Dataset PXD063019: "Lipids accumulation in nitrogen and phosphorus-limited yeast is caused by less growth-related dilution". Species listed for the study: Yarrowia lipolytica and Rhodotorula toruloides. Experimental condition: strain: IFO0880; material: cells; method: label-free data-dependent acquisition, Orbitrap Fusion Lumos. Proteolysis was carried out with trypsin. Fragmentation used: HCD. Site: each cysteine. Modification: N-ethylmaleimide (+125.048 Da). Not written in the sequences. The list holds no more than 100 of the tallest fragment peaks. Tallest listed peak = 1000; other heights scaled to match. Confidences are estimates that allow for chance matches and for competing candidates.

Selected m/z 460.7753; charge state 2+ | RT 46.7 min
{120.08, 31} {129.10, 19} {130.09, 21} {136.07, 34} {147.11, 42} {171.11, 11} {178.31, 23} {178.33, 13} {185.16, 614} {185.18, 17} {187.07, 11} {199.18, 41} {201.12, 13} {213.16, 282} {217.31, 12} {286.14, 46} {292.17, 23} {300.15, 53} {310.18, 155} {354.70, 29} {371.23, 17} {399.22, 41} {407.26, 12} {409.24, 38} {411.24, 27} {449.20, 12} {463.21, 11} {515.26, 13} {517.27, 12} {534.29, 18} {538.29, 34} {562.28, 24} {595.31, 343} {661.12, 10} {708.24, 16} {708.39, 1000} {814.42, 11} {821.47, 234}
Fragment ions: 147.11: y1+, 310.18: y2+, 409.24: y3+, 538.29: y4+, 595.31: y5+, 708.39: y6+, 354.70: y6++, 821.47: y7+, 411.24: y7++, 213.16: b2+, 129.10: y1-H2O+, 130.09: y1-NH3+, 292.17: y2-H2O+, 185.16: a2+, 171.11: int. IG, 187.07: int. GE, 286.14: int. GEV, 300.15: int. IGE, 399.22: int. IGEV, 449.20: int. GEVY, 136.07: imm Y
ID: VLIGEVYK [99%]
Matched intensity: 91% | Backbone bonds with an ion: 7 of 7 | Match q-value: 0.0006 | Residues whose order the peaks leave open: none